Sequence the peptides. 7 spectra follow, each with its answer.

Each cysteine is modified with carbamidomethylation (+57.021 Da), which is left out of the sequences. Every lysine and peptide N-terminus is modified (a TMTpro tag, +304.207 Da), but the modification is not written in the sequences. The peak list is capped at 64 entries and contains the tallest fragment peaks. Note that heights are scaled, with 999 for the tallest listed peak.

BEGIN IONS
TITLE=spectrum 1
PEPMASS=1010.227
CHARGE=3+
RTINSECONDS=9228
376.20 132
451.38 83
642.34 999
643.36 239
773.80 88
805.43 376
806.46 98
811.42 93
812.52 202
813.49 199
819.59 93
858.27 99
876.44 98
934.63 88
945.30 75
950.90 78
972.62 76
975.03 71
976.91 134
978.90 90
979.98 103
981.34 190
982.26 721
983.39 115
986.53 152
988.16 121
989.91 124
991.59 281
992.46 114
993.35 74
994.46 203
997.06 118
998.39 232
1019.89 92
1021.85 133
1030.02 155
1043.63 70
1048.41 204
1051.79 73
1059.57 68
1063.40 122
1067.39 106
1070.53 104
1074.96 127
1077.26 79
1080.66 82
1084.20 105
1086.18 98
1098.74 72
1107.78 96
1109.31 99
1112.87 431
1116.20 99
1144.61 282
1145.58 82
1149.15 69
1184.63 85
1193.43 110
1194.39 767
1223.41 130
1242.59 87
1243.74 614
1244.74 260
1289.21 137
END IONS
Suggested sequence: APPGFLGSLVPVVVETLGDAYPELQR (0.90)
Modifications: only the fixed ones
Explained intensity: 51%
Taxon: Homo sapiens
Residues whose order the peaks leave open: P2-L9, P11-V14, E15-L17, E23-R26
Peak annotations: y5 642.34, y6 805.43, y7 876.44, y9 1048.41, b1 376.20, b9 1144.61, b10 1243.74, b14++ 819.59, b18++ 1019.89, b19++ 1077.26, b20++ 1112.87, b21++ 1194.39, b22++ 1242.59, b17-H2O++ 982.26, y5 isotope 643.36, y6 isotope 806.46, b9 isotope 1145.58, b10 isotope 1244.74

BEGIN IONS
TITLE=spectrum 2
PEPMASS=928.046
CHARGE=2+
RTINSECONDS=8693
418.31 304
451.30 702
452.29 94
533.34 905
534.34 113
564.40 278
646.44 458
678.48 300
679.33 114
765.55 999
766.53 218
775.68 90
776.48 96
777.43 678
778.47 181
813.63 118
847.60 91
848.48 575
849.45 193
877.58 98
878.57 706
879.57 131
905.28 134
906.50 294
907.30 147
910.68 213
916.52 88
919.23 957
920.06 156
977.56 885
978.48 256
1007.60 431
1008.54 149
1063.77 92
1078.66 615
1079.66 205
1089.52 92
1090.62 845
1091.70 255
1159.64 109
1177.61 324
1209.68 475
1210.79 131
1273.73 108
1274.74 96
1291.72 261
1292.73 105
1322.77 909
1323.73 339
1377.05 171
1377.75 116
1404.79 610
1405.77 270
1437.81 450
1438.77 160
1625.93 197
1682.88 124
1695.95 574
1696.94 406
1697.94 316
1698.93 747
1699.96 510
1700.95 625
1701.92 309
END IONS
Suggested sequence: LDLMAEISNLK (0.99)
Modifications: only the fixed ones
Explained intensity: 73%
Taxon: Homo sapiens
Residues whose order the peaks leave open: none
Peak annotations: y1 451.30, y2 564.40, y3 678.48, y4 765.55, y5 878.57, y6 1007.60, y7 1078.66, y8 1209.68, y9 1322.77, y10 1437.81, b1 418.31, b2 533.34, b3 646.44, b4 777.43, b5 848.48, b6 977.56, b7 1090.62, b8 1177.61, b9 1291.72, b10 1404.79, b8-H2O 1159.64, b9-H2O 1273.73, p-H2O++ 919.23, y1 isotope 452.29, b2 isotope 534.34, y3 isotope 679.33, y4 isotope 766.53, b4 isotope 778.47, b5 isotope 849.45, y5 isotope 879.57, b6 isotope 978.48, y6 isotope 1008.54, y7 isotope 1079.66, b7 isotope 1091.70, y8 isotope 1210.79, b9-H2O isotope 1274.74, b9 isotope 1292.73, y9 isotope 1323.73, b10 isotope 1405.77, y10 isotope 1438.77

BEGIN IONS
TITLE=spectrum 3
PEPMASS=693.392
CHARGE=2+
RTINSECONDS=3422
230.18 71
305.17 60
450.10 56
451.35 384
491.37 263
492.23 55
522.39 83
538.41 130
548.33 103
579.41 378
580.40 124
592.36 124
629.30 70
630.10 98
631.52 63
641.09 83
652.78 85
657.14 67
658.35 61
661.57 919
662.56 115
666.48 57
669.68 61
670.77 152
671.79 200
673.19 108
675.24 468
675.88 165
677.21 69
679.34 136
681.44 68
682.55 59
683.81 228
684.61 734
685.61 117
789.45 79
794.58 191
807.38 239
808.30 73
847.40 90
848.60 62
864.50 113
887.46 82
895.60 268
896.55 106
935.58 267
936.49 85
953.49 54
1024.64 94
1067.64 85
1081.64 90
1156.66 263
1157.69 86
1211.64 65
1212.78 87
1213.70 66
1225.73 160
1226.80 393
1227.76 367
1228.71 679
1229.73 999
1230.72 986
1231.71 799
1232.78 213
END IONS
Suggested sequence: GETSQGAK (0.99)
Modifications: only the fixed ones
Explained intensity: 30%
Taxon: Homo sapiens
Residues whose order the peaks leave open: none
Peak annotations: y1 451.35, y2 522.39, y3 579.41, y5 794.58, y6 895.60, y7 1024.64, b2 491.37, b3 592.36, b4 679.34, b5 807.38, b6 864.50, b7 935.58, b5-H2O 789.45, b6-NH3 847.40, p-H2O++ 684.61, b2 isotope 492.23, y3 isotope 580.40, b5 isotope 808.30, y6 isotope 896.55, b7 isotope 936.49

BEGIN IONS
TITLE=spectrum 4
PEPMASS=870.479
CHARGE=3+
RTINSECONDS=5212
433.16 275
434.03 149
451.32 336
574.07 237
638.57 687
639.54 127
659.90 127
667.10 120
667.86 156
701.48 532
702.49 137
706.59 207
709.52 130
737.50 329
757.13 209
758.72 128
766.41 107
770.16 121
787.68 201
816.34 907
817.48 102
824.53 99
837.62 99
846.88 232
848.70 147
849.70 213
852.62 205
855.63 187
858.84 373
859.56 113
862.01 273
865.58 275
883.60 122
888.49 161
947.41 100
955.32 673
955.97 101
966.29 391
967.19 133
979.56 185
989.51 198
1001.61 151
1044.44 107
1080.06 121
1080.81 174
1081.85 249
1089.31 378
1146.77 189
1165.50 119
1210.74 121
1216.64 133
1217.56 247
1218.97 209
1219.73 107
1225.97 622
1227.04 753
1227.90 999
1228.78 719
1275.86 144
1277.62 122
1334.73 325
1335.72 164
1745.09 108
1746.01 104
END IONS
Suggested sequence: KQPPSEGPSNYDSYK (0.99)
Modifications: only the fixed ones
Explained intensity: 41%
Taxon: Homo sapiens
Residues whose order the peaks leave open: P4-S5, P8-N10, Y11-D12, S13-Y14
Peak annotations: y1 451.32, y3 701.48, y5 979.56, y8 1277.62, y9 1334.73, y9++ 667.86, y12++ 824.53, b1 737.50, b2 865.58, b5 1146.77, b5++ 574.07, b6 1275.86, b6++ 638.57, b7++ 667.10, b12++ 955.32, b14++ 1080.06, b8-H2O++ 706.59, b11-H2O++ 888.49, b13-H2O++ 989.51, a1 709.52, a2 837.62, y4 or b10++ 816.34, y3 isotope 702.49, y9 isotope 1335.72

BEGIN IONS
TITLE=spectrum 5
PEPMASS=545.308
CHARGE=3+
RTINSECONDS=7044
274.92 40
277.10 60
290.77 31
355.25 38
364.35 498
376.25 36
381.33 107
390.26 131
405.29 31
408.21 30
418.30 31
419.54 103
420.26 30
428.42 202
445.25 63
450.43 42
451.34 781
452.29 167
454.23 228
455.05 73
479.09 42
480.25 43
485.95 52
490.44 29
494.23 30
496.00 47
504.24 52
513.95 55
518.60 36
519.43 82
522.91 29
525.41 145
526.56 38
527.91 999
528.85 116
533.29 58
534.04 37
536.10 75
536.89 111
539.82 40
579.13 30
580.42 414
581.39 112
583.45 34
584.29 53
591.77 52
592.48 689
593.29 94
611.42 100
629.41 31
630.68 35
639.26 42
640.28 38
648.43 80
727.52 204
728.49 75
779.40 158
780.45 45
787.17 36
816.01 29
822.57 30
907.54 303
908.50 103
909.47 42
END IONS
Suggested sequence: IETMQFEK (0.99)
Modifications: only the fixed ones
Explained intensity: 71%
Taxon: Homo sapiens
Residues whose order the peaks leave open: E2-T3
Peak annotations: y1 451.34, y2 580.42, y3 727.52, y3++ 364.35, y4++ 428.42, b1 418.30, b3 648.43, b4 779.40, b5 907.54, b5++ 454.23, b6++ 527.91, b7++ 592.48, b4-H2O++ 381.33, a2 519.43, b4++ or a1 390.26, y1 isotope 452.29, y2 isotope 581.39, y3 isotope 728.49, b4 isotope 780.45, b5 isotope 908.50

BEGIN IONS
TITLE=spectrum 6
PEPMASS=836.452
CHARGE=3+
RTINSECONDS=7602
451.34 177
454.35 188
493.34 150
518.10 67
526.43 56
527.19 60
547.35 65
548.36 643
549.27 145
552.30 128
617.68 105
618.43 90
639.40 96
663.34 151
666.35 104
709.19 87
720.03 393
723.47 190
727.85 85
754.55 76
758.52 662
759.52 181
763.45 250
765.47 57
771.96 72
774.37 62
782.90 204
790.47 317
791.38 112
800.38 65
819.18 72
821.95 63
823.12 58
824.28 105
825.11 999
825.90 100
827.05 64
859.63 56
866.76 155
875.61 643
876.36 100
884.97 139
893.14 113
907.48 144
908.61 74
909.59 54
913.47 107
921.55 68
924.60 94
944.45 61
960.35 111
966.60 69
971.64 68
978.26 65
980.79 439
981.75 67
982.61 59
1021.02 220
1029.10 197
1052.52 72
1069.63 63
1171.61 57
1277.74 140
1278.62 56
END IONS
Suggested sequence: STPSLPCMVSAQDAPLPK (0.90)
Modifications: only the fixed ones
Explained intensity: 41%
Taxon: Homo sapiens
Residues whose order the peaks leave open: S1-T2, P3-L5, P6-V9, S10-Q12, D13-A14, P15-L16
Peak annotations: y1 451.34, y2 548.36, y4 758.52, y6 944.45, b2 493.34, b5 790.47, b9 1277.74, b9++ 639.40, b14++ 875.61, b16++ 980.79, b17++ 1029.10, b16-H2O++ 971.64, y2 isotope 549.27, y4 isotope 759.52, b5 isotope 791.38, b9 isotope 1278.62

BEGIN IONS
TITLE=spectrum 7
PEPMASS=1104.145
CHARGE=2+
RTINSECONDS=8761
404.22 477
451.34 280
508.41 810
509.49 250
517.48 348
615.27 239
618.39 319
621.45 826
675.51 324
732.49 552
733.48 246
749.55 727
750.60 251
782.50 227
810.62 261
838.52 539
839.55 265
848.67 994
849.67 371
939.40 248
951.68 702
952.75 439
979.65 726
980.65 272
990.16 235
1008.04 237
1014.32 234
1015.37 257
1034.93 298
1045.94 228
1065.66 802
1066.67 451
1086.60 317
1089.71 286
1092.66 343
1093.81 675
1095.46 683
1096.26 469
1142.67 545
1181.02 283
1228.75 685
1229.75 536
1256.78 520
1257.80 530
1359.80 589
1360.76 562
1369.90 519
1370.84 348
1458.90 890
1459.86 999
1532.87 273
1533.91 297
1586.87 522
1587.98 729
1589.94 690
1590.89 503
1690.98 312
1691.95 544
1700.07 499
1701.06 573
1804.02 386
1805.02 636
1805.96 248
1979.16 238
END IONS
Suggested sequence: VLTGYLNYMVQLGK (0.99)
Modifications: only the fixed ones
Explained intensity: 72%
Taxon: Homo sapiens
Residues whose order the peaks leave open: none
Peak annotations: y1 451.34, y2 508.41, y3 621.45, y4 749.55, y5 848.67, y6 979.65, y7 1142.67, y8 1256.78, y9 1369.90, y10 1532.87, y11 1589.94, y12 1690.98, y13 1804.02, b1 404.22, b2 517.48, b3 618.39, b4 675.51, b5 838.52, b6 951.68, b7 1065.66, b8 1228.75, b9 1359.80, b10 1458.90, b11 1586.87, b12 1700.07, a5 810.62, p-H2O++ 1095.46, y2 isotope 509.49, y4 isotope 750.60, b5 isotope 839.55, y5 isotope 849.67, b6 isotope 952.75, y6 isotope 980.65, b7 isotope 1066.67, b8 isotope 1229.75, b9 isotope 1360.76, y9 isotope 1370.84, b10 isotope 1459.86, y10 isotope 1533.91, y11 isotope 1590.89, b12 isotope 1701.06

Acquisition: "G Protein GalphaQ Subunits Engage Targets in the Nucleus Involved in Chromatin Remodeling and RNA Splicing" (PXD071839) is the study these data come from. Source species: Homo sapiens. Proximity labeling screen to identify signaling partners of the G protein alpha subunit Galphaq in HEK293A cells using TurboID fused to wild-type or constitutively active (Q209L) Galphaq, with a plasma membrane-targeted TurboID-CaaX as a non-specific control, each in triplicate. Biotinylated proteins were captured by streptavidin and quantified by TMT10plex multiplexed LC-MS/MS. Sample conditions: strain: HEK293A; material: cells; extract: streptavidin pulldown of biotinylated proteins; multiplexed conditions: Galphaq(Q209L)-TurboID, Galphaq(wild type)-TurboID, TurboID-CaaX control. The protease here was trypsin. Instrument = Orbitrap Fusion; fragmentation = CID. The fragment scans are low resolution (about ±0.5 m/z).